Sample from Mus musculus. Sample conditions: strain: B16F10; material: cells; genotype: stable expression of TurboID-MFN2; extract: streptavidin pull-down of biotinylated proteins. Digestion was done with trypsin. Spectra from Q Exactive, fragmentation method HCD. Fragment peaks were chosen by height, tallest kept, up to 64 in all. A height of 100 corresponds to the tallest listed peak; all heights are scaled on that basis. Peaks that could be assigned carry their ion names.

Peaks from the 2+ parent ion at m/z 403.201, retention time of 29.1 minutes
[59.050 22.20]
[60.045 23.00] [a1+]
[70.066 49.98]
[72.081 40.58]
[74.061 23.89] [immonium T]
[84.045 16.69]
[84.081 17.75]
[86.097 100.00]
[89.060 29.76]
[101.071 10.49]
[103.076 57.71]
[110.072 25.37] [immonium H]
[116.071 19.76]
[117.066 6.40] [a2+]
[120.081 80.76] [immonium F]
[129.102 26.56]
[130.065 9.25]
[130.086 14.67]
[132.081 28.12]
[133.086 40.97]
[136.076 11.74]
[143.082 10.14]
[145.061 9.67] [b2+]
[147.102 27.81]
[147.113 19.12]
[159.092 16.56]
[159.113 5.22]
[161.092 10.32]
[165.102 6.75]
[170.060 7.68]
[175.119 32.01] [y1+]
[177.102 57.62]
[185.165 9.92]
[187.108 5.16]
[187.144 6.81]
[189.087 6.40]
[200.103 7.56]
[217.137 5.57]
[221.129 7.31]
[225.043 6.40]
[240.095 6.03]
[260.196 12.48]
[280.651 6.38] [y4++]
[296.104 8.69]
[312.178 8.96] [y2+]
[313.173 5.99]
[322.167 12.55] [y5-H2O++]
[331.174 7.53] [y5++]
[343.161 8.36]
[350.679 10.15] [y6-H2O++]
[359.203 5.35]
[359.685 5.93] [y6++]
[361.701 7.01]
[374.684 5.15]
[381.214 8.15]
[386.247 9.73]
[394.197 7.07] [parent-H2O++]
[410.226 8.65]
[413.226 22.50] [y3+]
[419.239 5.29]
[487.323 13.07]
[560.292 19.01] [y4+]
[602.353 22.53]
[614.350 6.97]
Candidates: {"SGTFTHR": 0.90}
Mods: none
Elemental formula: C34H52N12O11
Theoretical neutral mass: 804.3879 Da
Intensity explained: 26%
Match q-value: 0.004
Source protein: AP-2 complex subunit beta (Ap2b1, Q9DBG3)
Residues: 726-732
Observed mass: 804.387 Da
Specificity: one end was not made by the enzyme
Order taken from the database: none